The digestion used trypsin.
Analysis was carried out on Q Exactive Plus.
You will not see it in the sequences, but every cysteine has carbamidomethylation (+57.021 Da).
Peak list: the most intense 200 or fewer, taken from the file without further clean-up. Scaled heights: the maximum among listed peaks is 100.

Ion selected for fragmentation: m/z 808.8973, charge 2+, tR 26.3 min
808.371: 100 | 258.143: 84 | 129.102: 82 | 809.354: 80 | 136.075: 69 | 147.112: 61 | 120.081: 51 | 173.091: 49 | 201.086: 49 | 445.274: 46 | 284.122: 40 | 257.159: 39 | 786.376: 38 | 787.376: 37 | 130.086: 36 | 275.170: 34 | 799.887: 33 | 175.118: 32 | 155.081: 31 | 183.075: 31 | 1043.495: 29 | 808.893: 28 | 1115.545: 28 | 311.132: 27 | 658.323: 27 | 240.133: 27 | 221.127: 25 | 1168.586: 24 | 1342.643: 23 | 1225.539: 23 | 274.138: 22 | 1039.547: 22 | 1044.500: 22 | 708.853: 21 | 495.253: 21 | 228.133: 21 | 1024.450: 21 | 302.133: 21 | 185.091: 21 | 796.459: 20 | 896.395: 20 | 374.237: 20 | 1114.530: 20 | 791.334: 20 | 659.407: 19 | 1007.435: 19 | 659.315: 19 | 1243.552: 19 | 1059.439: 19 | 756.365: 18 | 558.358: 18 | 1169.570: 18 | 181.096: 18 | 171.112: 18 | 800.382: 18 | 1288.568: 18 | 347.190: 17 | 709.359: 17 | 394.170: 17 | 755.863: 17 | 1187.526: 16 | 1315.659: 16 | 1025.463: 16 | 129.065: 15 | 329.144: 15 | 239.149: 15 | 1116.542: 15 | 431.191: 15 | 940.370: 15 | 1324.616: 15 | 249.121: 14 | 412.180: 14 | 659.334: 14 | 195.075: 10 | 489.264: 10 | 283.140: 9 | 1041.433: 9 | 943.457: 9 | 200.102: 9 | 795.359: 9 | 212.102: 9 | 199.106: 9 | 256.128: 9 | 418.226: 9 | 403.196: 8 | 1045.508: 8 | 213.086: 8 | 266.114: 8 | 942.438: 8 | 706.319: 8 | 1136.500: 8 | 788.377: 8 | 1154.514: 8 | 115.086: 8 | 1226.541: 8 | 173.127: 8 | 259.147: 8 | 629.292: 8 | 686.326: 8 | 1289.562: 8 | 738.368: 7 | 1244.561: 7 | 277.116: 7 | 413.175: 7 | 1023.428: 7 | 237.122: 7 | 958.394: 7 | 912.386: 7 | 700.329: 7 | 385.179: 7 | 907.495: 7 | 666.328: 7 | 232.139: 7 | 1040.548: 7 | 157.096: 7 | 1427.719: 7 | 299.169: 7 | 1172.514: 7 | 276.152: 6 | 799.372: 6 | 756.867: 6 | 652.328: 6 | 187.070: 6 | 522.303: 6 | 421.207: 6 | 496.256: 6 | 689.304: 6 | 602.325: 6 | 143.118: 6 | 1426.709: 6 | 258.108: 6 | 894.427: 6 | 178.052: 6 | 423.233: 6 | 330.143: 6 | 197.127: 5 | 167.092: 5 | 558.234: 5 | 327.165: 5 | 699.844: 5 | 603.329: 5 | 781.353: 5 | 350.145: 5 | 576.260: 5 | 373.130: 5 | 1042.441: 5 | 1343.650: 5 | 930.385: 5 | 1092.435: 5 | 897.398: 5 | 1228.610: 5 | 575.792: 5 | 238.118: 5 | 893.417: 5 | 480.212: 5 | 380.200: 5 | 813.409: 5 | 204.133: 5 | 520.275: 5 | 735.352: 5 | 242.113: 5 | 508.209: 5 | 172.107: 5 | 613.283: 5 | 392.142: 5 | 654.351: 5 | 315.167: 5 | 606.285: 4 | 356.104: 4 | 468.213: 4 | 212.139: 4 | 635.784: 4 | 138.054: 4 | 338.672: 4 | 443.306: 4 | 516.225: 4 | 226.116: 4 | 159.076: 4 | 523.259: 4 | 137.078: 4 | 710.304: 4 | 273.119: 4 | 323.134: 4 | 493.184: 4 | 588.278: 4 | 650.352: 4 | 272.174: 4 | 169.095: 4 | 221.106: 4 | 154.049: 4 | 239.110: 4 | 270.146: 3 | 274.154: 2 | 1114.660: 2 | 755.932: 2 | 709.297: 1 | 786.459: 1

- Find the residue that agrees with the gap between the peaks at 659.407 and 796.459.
  The gap equals 137.052 and corresponds to histidine (H), which has a residue mass of 137.059.

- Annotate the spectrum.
  imm(F) at 120.081, y1-H2O at 129.102, y1-NH3 at 130.086, internal AV-CO at 143.118, y1 at 147.112, internal AV at 171.112, a2 at 173.091, b2-H2O at 183.075, b2 at 201.086, internal TF-CO at 221.127, internal VQ at 228.133, internal TF at 249.121, y2-H2O at 257.159, y2-NH3 at 258.143, y2-NH3 isotope at 259.147, a3 at 274.138, y2 at 275.170, internal FE at 277.116, b3-H2O at 284.122, internal AVQ at 299.169, b3 at 302.133, internal EDQ at 373.130, y3 at 374.237, internal FED at 392.142, internal HTIA at 423.233, b4-H2O at 431.191, y4 at 445.274, y9²⁺ at 520.275, y5 at 558.358, y10-H2O²⁺ at 575.792, y6 at 659.407, y12-H2O²⁺ at 699.844, y12²⁺ at 708.853, y12²⁺ isotope at 709.359, y7 at 796.459, parent-H2O²⁺ at 799.887, parent-H2O²⁺ isotope at 800.382, parent²⁺ at 808.893, y8-NH3 at 907.495, a8 at 930.385, b8-H2O at 940.370, b8 at 958.394, y9 at 1039.547, y9 isotope at 1040.548, b9-H2O at 1041.433, b9-H2O isotope at 1042.441, b9 at 1059.439, b10-H2O at 1154.514, y10 at 1168.586, b10 at 1172.514, b11-H2O at 1225.539, b11-H2O isotope at 1226.541, b11 at 1243.552, b11 isotope at 1244.561, y11 at 1315.659, b12-H2O at 1324.616

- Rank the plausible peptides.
  EATFEDQHTIAVQK - 99%

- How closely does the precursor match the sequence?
  Error -2.6 ppm vs. calculated m/z 808.8994.

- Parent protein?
  Cytochrome c oxidase subunit 3 (cox3, F1DGM5), residues 74 to 87.